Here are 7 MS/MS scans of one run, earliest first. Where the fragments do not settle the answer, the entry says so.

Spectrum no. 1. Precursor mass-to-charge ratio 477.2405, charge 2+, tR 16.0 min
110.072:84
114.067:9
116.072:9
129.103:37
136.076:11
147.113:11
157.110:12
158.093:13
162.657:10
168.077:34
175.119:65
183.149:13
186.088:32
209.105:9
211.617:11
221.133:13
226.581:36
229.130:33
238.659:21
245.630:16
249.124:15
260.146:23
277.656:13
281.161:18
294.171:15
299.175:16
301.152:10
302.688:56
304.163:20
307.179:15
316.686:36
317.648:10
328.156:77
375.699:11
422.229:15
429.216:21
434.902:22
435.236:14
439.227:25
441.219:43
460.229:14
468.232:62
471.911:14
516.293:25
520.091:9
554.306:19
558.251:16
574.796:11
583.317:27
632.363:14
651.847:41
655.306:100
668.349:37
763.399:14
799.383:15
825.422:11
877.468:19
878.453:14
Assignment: QGLPEQN[-17.0265]GK
Reliability: tentative, 60%
Close rivals: QGLPEQ[-17.0265]NGK (doubtful, 15%)
Observed mass: 952.466 Da
Peak identities for the leading candidate:
129.103 → y1-H2O
147.113 → y1
158.093 → a2
168.077 → b2-H2O
186.088 → b2
281.161 → b3-H2O
299.175 → b3
301.152 → y3
328.156 → y6²⁺
375.699 → y7-H2O²⁺
429.216 → y4
468.232 → precursor-H2O²⁺
558.251 → y5
655.306 → y6
825.422 → y8

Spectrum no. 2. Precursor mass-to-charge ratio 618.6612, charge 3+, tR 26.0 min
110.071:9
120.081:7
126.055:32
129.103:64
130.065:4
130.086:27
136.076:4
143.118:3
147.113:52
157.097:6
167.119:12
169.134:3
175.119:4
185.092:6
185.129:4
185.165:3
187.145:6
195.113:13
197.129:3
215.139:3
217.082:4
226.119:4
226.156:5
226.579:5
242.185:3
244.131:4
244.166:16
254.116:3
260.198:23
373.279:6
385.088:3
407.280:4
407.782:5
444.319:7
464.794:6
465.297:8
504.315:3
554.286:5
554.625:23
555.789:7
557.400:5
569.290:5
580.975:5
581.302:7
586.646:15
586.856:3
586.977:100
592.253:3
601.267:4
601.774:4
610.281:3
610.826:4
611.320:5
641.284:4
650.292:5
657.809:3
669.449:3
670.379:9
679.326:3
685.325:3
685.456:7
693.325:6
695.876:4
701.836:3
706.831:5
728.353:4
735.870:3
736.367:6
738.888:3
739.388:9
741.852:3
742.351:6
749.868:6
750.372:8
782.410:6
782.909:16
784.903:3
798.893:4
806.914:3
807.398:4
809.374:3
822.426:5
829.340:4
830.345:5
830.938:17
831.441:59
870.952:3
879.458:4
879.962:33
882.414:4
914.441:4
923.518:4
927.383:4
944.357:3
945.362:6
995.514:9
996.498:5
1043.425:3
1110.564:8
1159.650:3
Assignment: PPPSSSGSGGDDKQIALLK
Reliability: confident, 99%
Modifications: none; Chemical formula: C79H132N22O29; Calculated monoisotopic mass: 1852.9531 Da; Precursor error: +4.7 ppm; Observed mass: 1852.962 Da; Peptide ends: one end was not made by the enzyme; Stretches of unproven order: P3-G7, S8-D11
Peak identities:
129.103 → y1-H2O
130.086 → y1-NH3
147.113 → y1
167.119 → a2
187.145 → y3²⁺
195.113 → b2
242.185 → y2-H2O
260.198 → y2
373.279 → y3
407.280 → y7²⁺
444.319 → y4
464.794 → y8²⁺
557.400 → y5
610.281 → b7
685.456 → y6

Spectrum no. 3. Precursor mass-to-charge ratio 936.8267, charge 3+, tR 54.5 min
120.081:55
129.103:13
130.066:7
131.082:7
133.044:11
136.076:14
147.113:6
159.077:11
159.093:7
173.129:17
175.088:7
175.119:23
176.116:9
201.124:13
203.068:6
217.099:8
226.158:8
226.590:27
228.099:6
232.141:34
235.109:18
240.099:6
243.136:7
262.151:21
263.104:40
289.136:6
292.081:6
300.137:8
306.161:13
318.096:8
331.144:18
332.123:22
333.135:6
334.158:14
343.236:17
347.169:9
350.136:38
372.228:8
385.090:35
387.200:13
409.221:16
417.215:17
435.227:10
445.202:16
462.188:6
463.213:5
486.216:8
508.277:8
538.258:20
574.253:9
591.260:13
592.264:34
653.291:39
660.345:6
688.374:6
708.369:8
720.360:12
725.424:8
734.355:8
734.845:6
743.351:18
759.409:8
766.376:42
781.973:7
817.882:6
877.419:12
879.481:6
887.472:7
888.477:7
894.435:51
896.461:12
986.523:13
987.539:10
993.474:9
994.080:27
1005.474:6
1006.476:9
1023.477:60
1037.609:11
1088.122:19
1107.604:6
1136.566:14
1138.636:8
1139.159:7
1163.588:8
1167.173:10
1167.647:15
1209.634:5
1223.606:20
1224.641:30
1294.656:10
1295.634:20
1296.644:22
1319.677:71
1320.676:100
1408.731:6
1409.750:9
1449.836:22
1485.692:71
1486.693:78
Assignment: ASSDN[+0.9840]GTTSPVVEIPKPASVAVEEVPVK
Reliability: leaning, 70%
Close rivals: ASSDNGTTSPVVEIPKPASVAVEEVPVK at M+1 (doubtful, 5%)
Observed mass: 2807.458 Da
Peak identities for the leading candidate:
129.103 → y1-H2O
131.082 → a2
147.113 → y1
159.077 → b2
228.099 → b3-H2O
343.236 → y3
725.424 → y14²⁺
781.973 → y15²⁺
994.080 → y19²⁺
1037.609 → y20²⁺
1088.122 → y21²⁺
1138.636 → y22²⁺
1167.173 → y23²⁺
1449.836 → y14

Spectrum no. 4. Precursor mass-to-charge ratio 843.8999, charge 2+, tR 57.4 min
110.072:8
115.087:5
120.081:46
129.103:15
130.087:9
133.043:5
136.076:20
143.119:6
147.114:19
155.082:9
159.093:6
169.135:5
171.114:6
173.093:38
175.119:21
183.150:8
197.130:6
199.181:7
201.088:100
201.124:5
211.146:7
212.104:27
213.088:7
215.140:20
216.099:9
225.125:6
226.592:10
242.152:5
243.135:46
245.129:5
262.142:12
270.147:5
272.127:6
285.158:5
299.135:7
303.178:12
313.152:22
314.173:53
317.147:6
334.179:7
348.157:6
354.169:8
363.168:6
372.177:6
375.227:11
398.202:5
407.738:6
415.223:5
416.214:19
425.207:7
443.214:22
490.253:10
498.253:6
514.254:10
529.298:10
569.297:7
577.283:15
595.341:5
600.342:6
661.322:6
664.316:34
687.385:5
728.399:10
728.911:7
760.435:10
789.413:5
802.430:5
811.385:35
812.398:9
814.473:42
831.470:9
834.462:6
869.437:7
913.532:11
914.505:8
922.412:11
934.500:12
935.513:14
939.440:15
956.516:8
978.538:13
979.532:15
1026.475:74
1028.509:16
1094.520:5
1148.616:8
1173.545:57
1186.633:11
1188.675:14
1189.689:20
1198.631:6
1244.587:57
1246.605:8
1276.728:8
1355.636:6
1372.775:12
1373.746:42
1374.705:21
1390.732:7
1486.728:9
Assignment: AELEAFSQFSSDLDK
Reliability: confident, 99%
Modifications: none; Chemical formula: C74H111N17O28; Calculated monoisotopic mass: 1685.7784 Da; Precursor error: +4.0 ppm; Observed mass: 1685.785 Da; Peptide ends: one end was not made by the enzyme; Stretches of unproven order: A1-E2
Peak identities:
120.081 → imm(F)
129.103 → y1-H2O
130.087 → y1-NH3
147.114 → y1
173.093 → a2
201.088 → b2
215.140 → internal EL-CO
216.099 → internal SQ
225.125 → internal EL-H2O
243.135 → internal EL
262.142 → y2
314.173 → b3
348.157 → internal EAF
354.169 → internal ELE-H2O
363.168 → internal FSQ
372.177 → internal ELE
375.227 → y3
415.223 → a4
425.207 → b4-H2O
443.214 → b4
490.253 → y4
514.254 → b5
577.283 → y5
661.322 → b6
664.316 → y6
811.385 → y7
922.412 → y8-NH3
939.440 → y8
1026.475 → y9
1173.545 → y10
1244.587 → y11
1486.728 → y13

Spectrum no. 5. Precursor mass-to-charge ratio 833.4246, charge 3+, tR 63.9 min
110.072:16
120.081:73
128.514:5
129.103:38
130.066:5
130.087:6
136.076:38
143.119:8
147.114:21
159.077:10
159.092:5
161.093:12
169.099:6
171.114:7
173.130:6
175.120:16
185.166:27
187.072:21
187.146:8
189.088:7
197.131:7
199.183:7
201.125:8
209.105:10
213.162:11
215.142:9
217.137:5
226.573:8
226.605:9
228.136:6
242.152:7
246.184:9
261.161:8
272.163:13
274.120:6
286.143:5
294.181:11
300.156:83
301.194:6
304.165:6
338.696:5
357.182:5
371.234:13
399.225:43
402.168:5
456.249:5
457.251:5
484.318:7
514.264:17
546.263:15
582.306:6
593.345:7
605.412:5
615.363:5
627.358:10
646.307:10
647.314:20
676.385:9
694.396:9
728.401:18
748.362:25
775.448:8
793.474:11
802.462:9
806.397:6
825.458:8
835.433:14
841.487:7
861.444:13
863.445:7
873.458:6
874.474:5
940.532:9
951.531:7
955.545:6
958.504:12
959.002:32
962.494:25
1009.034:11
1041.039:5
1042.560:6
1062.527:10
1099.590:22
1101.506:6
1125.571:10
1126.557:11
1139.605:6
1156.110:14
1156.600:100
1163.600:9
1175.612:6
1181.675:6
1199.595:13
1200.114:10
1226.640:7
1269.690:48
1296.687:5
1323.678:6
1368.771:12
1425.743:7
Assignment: HALGTITVFN[+0.9840]GNFYTLTTGANER
Reliability: tentative, 40%
Close rivals: HALGTITVFNGNFYTLTTGANER at M+1 (tentative, 40%); HALGTITVFNGN[+0.9840]FYTLTTGANER (doubtful, 15%)
Observed mass: 2497.252 Da
Peak identities for the leading candidate:
110.072 → imm(H)
120.081 → imm(F)
136.076 → imm(Y)
175.120 → y1
209.105 → b2
242.152 → internal ALG
272.163 → internal LGT
304.165 → y2
338.696 → b7-H2O²⁺
546.263 → y5
593.345 → b6
647.314 → y6
676.385 → b7-H2O
694.396 → b7
748.362 → y7
775.448 → b8-H2O
793.474 → b8
861.444 → y8
940.532 → b9
962.494 → y9
1041.039 → b20²⁺
1125.571 → y10
1226.640 → b12

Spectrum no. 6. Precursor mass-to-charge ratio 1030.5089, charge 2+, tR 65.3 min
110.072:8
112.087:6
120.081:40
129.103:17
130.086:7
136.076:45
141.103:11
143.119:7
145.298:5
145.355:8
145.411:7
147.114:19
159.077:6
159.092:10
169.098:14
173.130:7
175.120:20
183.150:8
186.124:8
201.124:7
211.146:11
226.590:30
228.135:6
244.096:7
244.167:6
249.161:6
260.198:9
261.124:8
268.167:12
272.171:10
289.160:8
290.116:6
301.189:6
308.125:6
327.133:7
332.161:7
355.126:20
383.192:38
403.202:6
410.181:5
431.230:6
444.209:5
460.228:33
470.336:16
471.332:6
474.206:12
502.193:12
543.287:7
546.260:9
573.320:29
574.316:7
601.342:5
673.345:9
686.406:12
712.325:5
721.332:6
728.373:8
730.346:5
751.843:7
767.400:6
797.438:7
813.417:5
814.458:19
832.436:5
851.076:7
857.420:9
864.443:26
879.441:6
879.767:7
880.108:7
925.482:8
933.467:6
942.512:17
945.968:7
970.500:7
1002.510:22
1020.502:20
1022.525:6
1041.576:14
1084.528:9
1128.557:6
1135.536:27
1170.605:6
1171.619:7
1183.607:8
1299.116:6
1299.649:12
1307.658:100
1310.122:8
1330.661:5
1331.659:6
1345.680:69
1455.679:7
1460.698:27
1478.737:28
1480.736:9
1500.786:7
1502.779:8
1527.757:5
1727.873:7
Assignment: GRDTLGQEINVTC[+57.0215]EVQQL
Reliability: tentative, 50%
Observed mass: 2059.003 Da
Peak identities:
112.087 → imm(R-NH3)
543.287 → b5
728.373 → b7
857.420 → b8
970.500 → b9
1084.528 → b10
1183.607 → b11
1460.698 → y12

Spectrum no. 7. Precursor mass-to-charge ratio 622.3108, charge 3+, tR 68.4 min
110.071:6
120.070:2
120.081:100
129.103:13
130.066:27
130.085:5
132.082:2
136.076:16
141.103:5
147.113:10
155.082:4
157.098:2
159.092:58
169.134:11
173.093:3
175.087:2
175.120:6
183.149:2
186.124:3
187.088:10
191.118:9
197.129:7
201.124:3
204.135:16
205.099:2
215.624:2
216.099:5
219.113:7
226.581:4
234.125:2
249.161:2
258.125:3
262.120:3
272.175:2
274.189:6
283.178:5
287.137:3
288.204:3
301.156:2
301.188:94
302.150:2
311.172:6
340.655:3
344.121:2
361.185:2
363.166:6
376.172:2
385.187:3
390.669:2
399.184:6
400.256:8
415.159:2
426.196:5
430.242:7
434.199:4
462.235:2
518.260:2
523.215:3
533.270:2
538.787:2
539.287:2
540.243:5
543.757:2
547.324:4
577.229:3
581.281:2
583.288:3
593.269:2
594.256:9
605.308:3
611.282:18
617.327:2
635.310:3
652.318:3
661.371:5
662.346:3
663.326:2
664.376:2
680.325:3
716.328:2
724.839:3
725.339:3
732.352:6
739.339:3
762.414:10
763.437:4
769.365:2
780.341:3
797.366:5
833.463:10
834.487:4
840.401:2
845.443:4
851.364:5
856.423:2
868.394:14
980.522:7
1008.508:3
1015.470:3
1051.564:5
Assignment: GGPPGDLYVYLDVEDVR at M+1
Reliability: leaning, 75%
Observed mass: 1863.911 Da (M+1 peak)
Peak identities:
136.076 → imm(Y)
175.120 → y1
274.189 → y2
518.260 → y4
617.327 → y5
732.352 → y6
739.339 → b8-H2O
845.443 → y7
856.423 → b9
1008.508 → y8

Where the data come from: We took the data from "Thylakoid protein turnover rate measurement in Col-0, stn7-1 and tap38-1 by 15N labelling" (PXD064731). Organism: Arabidopsis thaliana. The sample: strain: Col-0; genotype: wild type; treatment: 15N metabolic labelling. Proteolysis was carried out with trypsin. Tandem mass spectra were obtained on Orbitrap Exploris 240 by means of HCD fragmentation.